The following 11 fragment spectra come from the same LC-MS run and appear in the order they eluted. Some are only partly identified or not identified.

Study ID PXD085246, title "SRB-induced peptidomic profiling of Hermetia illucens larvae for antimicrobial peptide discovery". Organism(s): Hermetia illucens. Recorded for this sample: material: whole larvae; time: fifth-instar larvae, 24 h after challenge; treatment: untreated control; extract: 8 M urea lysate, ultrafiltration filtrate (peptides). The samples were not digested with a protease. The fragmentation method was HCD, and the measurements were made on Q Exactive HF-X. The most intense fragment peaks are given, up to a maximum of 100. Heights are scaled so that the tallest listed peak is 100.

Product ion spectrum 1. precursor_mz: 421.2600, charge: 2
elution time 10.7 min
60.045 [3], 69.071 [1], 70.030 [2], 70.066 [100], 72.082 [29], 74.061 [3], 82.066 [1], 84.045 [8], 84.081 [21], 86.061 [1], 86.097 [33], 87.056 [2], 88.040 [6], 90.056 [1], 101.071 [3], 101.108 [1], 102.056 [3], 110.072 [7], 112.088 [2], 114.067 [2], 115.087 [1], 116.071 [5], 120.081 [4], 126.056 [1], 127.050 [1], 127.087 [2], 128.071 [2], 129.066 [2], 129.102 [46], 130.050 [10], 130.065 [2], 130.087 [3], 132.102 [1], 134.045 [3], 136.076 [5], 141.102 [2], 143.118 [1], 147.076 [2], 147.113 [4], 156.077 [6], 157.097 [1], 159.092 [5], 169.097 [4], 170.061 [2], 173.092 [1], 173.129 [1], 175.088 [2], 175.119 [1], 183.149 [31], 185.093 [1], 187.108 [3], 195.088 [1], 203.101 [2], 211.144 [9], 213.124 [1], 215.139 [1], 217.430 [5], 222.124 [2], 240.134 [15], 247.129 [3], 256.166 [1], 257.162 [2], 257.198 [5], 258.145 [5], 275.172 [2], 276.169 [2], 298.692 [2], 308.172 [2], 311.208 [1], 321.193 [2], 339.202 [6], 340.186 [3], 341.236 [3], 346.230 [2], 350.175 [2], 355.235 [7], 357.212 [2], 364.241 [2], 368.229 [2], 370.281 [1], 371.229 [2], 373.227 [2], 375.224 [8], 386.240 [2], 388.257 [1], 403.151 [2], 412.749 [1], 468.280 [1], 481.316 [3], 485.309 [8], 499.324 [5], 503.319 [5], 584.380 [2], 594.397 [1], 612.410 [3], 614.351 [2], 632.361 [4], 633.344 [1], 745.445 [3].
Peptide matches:
1. EKVPLQK (probable)
Calculated monoisotopic mass: 840.5069 Da
Interpreted peaks:
imm P 70.066
imm V 72.082
imm E-18 84.045
imm K-17 84.081
imm L/I 86.097
imm Q 101.071
imm K 101.108
a1 102.056
y1-18 129.102
y1-17 130.087
y1 147.113
int. PL-28 183.149
int. PL 211.144
b2-18 240.134
y2-18 257.162
b2 258.145
y2 275.172
b3-18 339.202
b3-17 340.186
b3 357.212
y3-17 371.229
y3 388.257
p-17^2 412.749
y4-17 468.280
y4 485.309
y5 584.380

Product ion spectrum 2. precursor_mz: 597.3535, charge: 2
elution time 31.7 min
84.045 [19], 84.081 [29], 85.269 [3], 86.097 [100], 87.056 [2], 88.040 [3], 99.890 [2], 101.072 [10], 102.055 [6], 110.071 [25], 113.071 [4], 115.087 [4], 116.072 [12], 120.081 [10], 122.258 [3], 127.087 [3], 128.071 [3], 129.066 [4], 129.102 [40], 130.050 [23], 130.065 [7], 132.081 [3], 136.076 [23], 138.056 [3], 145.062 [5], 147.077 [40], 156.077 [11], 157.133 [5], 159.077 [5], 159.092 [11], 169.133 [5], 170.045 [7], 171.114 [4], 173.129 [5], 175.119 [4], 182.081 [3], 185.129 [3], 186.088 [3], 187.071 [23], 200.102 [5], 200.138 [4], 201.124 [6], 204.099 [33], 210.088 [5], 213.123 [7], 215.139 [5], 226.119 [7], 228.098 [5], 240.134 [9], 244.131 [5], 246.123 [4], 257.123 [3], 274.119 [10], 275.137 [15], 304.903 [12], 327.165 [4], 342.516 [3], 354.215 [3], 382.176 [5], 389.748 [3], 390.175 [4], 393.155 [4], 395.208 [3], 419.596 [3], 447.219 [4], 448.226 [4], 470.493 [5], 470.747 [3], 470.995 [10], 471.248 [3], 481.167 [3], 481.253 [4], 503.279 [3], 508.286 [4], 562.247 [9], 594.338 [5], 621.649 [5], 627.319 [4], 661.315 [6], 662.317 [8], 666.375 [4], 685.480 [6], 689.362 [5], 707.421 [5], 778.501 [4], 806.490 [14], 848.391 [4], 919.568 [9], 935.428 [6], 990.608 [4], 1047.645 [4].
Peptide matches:
1. AKSGHLLVIAGQ (probable)
Calculated monoisotopic mass: 1192.6928 Da; Protein: Uncharacterized protein (HERILL_LOCUS3482, A0A7R8UG97)
Interpreted peaks:
imm Q-17 84.045
imm K-17 84.081
imm L/I 86.097
imm Q 101.072
imm H 110.071
y1-18 129.066
y1-17 130.050
y1 147.077
y2-18 186.088
y2-17 187.071
b2 200.138
y2 204.099
y3-18 257.123
y3 275.137
b4-17 327.165
b7^2 354.215
int. SGHL 395.208
b5 481.253
b6 594.338
b7 707.421
b8 806.490
b9 919.568
b10 990.608
b11 1047.645

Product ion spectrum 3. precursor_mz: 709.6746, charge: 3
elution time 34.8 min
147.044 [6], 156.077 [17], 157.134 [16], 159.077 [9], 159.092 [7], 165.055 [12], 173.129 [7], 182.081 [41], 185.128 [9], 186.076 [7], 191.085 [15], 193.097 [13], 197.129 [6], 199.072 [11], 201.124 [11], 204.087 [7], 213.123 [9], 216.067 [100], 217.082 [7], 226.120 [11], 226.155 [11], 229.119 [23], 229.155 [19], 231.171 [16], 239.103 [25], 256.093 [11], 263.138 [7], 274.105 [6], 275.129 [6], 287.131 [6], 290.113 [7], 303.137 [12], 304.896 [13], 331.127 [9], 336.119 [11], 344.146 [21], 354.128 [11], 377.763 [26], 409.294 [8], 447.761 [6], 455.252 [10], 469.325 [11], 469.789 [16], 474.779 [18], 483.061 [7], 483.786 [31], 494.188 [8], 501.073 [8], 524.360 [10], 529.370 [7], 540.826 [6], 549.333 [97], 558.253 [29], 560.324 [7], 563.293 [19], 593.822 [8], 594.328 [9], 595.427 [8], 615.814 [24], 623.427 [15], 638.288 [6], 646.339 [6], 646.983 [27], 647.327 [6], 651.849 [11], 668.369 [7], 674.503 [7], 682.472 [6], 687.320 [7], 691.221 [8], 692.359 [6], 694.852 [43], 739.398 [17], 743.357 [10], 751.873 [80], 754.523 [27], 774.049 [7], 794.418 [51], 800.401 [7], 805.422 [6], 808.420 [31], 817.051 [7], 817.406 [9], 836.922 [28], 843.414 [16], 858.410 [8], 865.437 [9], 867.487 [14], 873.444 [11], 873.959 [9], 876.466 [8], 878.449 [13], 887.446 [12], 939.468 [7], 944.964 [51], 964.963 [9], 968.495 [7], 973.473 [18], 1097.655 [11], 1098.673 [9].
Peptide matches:
1. PRAAQITRYESDNIGTDGY (confident)
Calculated monoisotopic mass: 2126.0029 Da; Protein: Uncharacterized protein (HERILL_LOCUS6153, A0A7R8ULQ6)
Interpreted peaks:
y1 182.081
y2 239.103
int. GTD-18 256.093
int. GTD 274.105
int. GTDG 331.127
y3-18 336.119
y3 354.128
b8^2 447.761
y5-18 494.188
b10^2 593.822
b10^2 isotope 594.328
b12^2 694.852
b13-17^2 743.357
b13^2 751.873
b14^2 808.420
b15^2 836.922
b16-18^2 878.449
b16^2 887.446
b17^2 944.964
b18-17^2 964.963
b18^2 973.473

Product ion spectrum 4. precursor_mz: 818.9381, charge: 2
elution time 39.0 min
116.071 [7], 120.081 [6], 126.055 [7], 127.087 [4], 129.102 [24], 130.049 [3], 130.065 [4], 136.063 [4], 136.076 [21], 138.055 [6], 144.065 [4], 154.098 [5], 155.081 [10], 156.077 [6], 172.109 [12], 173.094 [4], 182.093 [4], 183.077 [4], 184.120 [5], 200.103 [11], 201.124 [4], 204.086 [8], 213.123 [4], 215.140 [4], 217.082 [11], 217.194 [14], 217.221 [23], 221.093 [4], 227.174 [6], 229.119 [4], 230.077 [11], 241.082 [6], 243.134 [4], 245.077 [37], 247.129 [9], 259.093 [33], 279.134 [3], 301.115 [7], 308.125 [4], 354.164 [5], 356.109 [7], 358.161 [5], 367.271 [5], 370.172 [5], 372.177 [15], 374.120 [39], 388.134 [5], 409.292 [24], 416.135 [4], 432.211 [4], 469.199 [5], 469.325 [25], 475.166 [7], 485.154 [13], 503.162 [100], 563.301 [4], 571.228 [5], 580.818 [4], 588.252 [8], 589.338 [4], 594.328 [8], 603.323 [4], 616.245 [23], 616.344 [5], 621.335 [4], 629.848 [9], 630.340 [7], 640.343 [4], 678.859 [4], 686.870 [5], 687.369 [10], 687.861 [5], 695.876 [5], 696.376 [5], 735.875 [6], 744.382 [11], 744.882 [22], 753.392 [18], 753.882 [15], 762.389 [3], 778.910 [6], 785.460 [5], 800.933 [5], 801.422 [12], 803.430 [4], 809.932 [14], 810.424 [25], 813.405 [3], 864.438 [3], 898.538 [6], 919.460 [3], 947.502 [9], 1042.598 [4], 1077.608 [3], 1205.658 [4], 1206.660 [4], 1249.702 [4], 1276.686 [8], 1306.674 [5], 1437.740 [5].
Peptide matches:
1. QASTIRKLSGYANDL (probable)
Calculated monoisotopic mass: 1635.8580 Da; Protein: Ferritin (HERILL_LOCUS8194, A0A7R8UQX7)
Interpreted peaks:
imm Y 136.076
a2 172.109
b2-18 182.093
b2-17 183.077
b2 200.103
y2-18 229.119
y2 247.129
int. AND 301.115
int. SGY 308.125
b4-18 370.172
y4 432.211
b11-18^2 594.328
y11-18^2 616.344
b12-18^2 629.848
b12-17^2 630.340
b6-17 640.343
b13-18^2 686.870
b13-17^2 687.369
b13^2 695.876
b13^2 isotope 696.376
b14-18^2 744.382
b14-17^2 744.882
b14^2 753.392
b7 785.460
p-18^2 809.932
p-17^2 810.424
b8 898.538
b10 1042.598
b11 1205.658
b11 isotope 1206.660
y11 1249.702
b12 1276.686

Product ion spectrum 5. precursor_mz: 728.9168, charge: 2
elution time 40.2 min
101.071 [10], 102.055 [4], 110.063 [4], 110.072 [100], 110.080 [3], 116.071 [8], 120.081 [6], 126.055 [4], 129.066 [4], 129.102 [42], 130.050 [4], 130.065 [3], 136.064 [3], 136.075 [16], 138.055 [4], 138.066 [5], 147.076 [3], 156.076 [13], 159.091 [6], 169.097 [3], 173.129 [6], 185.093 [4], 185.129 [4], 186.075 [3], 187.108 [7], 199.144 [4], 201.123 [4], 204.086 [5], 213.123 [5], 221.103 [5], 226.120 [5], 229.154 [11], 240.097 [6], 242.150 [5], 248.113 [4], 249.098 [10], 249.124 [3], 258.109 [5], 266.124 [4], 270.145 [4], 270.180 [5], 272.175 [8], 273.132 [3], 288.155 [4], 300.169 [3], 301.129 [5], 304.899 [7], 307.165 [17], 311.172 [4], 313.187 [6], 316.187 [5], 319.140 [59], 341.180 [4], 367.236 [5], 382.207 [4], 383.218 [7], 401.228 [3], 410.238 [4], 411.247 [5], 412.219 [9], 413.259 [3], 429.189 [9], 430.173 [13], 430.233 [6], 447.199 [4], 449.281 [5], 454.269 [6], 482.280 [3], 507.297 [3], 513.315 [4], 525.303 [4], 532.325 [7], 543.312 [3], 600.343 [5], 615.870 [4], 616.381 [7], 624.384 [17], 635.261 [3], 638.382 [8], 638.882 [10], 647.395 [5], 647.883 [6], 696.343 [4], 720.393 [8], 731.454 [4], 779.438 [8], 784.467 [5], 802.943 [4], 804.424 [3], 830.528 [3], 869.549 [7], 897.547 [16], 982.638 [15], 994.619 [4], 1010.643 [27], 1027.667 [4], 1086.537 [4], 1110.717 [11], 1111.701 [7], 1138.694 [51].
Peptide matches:
1. [Acetyl]-AKTTRIALIQHY (probable)
Calculated monoisotopic mass: 1455.8198 Da; Protein: omega-amidase (HERILL_LOCUS7959, A0A7R8YWS1)
Interpreted peaks:
imm Q 101.071
imm H 110.072
imm Y 136.075
b2 242.150
y2-18 301.129
y2 319.140
y3-18 429.189
y3-17 430.173
y3 447.199
b8^2 449.281
y8^2 507.297
b5 600.343
b11^2 638.382
b11^2 isotope 638.882
p-17^2 720.393
b7 784.467
b8 897.547
a9 982.638
b9 1010.643
b10 1138.694

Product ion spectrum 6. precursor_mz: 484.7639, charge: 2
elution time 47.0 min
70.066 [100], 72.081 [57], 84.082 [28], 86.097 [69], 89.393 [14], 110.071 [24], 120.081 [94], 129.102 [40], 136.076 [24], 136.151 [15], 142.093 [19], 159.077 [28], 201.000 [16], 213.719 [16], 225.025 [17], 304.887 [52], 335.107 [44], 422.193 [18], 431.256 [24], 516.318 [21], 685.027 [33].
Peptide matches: none found

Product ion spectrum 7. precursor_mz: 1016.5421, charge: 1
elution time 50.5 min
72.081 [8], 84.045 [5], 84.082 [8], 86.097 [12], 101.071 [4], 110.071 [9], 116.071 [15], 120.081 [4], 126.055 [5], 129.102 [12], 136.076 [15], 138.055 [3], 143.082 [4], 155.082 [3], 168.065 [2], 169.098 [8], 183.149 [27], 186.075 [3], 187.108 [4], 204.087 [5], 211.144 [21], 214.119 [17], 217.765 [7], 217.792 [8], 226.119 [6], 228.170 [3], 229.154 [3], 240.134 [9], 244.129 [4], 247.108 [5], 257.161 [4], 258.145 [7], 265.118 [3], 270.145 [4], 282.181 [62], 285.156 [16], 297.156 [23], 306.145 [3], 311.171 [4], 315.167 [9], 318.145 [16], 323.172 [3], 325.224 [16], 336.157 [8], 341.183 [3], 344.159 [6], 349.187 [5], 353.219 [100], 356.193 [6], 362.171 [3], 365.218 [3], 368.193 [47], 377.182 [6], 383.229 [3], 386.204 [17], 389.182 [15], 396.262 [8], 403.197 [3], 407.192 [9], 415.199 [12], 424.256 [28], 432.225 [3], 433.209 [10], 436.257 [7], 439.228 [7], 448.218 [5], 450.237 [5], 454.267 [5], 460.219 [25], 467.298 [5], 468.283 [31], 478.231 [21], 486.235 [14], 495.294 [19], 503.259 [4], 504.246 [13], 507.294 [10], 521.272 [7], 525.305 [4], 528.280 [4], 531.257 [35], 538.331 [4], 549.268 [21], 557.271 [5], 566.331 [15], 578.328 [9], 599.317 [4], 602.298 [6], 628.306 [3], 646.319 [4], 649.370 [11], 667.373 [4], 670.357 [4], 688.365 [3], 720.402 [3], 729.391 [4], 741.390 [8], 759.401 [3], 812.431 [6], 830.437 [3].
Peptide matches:
1. AAAYTAPIAAP (confident)
Calculated monoisotopic mass: 1015.5338 Da
Interpreted peaks:
imm L/I 86.097
y1 116.071
imm Y 136.076
b2 143.082
y2-18 169.098
y2 187.108
b3 214.119
y3-18 240.134
y3 258.145
int. TAP 270.145
int. API 282.181
int. AAY 306.145
int. AYT-18 318.145
int. AYT 336.157
a4 349.187
y4-18 353.219
b4 377.182
int. TAPI 383.229
int. AAYT 407.192
int. YTAP 433.209
a5 450.237
b5-18 460.219
y5 468.283
b5 478.231
a6 521.272
b6-18 531.257
b6 549.268
b7-18 628.306
b7 646.319
b8-18 741.390
b8 759.401
b9-18 812.431
b9 830.437

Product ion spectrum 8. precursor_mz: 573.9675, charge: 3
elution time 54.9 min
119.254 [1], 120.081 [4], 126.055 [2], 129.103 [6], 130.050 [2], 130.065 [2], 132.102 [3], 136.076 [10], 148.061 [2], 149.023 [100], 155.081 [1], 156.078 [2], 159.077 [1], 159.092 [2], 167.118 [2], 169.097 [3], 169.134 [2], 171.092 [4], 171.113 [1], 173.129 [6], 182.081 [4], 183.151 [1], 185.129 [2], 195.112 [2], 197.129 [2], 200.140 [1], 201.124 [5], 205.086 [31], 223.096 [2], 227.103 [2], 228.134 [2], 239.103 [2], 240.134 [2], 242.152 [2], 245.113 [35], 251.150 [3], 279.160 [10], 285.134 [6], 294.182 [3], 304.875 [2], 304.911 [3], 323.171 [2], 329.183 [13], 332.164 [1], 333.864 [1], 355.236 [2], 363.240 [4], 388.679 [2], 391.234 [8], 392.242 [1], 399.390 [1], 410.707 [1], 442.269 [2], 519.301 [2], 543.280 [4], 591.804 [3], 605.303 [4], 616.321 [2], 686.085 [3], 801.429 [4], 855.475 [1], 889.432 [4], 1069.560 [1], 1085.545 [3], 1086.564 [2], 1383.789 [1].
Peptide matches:
1. FHPEGAHLPVPPPVPE (probable)
Calculated monoisotopic mass: 1718.8780 Da; Protein: Pupal cuticle protein Edg-78E (HERILL_LOCUS13156, A0A7R8V1D0)
Interpreted peaks:
imm F 120.081
y1-18 130.050
y1 148.061
y2-18 227.103
y2 245.113
b2 285.134
b7^2 388.679
b10^2 543.280
b11^2 591.804
b8 889.432
b10 1085.545

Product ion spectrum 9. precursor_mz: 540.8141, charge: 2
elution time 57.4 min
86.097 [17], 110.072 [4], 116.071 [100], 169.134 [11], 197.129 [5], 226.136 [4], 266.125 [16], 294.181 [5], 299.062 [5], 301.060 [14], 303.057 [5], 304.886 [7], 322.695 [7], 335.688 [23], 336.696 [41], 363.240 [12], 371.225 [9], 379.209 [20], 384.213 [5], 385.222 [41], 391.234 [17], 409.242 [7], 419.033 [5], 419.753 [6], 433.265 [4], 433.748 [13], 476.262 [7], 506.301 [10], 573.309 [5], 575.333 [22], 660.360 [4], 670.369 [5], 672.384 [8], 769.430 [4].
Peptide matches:
1. GAHLPVPPPVP (confident)
Calculated monoisotopic mass: 1079.6128 Da; Protein: Pupal cuticle protein Edg-78E (HERILL_LOCUS13156, A0A7R8V1D0)
Interpreted peaks:
imm L/I 86.097
imm H 110.072
y1 116.071
y2-18 197.129
b3 266.125
y3-18 294.181
b7^2 336.696
b4 379.209
b8^2 385.222
y4-18 391.234
y4 409.242
b9^2 433.748
b5 476.262
y5 506.301
b6 575.333
b7 672.384
b8 769.430

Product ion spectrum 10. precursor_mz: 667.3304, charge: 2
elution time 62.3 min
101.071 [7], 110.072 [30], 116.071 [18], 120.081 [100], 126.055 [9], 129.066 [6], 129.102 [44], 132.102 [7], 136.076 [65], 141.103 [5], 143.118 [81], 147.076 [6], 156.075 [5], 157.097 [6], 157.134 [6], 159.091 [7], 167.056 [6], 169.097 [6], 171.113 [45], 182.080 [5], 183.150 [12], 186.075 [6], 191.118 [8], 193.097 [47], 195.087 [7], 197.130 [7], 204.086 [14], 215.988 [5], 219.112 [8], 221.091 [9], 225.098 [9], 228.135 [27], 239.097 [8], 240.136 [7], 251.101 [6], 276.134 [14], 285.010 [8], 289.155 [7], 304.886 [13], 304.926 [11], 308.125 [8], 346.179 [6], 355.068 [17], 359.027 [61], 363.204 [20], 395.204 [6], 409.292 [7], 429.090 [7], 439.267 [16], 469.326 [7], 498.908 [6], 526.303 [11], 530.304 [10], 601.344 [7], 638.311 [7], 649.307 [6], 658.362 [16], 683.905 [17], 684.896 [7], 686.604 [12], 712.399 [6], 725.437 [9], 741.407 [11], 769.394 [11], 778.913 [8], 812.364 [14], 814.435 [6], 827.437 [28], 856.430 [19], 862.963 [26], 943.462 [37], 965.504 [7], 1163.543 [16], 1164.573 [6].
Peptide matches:
1. GLGYSSGWSHGLI (confident)
Calculated monoisotopic mass: 1332.6463 Da; Protein: Uncharacterized protein (HERILL_LOCUS8684, A0A7R8URU7)
Interpreted peaks:
imm H 110.072
y1 132.102
imm Y 136.076
a2 143.118
imm W 159.091
b2 171.113
b3 228.135
int. GYS 308.125
int. SHGL 395.204
y4 439.267
y5 526.303
y7 769.394
y8 856.430
y9 943.462
y11 1163.543

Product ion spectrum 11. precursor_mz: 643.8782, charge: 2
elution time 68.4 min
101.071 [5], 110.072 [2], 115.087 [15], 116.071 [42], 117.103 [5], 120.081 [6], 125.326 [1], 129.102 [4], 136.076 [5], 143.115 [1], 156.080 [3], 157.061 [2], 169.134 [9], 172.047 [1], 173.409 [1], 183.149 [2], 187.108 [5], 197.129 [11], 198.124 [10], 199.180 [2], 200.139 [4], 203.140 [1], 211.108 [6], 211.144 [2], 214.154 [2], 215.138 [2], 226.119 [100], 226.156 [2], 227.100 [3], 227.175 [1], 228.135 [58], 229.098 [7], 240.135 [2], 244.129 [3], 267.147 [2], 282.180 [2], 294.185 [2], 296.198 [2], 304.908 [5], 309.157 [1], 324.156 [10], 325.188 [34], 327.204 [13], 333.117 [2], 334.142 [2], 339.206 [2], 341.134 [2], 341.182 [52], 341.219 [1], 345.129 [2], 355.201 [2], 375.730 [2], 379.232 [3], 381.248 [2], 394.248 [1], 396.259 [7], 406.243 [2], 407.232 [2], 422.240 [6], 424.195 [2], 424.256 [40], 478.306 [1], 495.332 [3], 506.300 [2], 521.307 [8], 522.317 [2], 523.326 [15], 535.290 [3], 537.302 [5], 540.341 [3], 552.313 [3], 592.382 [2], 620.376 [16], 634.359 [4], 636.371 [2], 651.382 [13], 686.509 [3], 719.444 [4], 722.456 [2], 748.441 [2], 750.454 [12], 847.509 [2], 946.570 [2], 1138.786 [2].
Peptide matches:
1. VQVPVQVPVPQP (confident)
Calculated monoisotopic mass: 1285.7394 Da; Protein: Uncharacterized protein (HERILL_LOCUS8358, A0A7R8URQ8)
Interpreted peaks:
imm Q 101.071
y1 116.071
int. VP-28 169.134
int. VP 197.129
a2 200.139
b2-17 211.108
y2-18 226.119
y2-17 227.100
b2 228.135
y2 244.129
int. VPV 296.198
y3-17 324.156
int. QVP 325.188
b3 327.204
y3 341.182
a4 396.259
b4-18 406.243
b4-17 407.232
y4-18 422.240
b4 424.256
a5 495.332
b5-17 506.300
int. PVQVP 521.307
b5 523.326
y5 537.302
int. PVQVPV 620.376
b6-17 634.359
y6 636.371
b6 651.382
a7 722.456
b7 750.454
b8 847.509
b9 946.570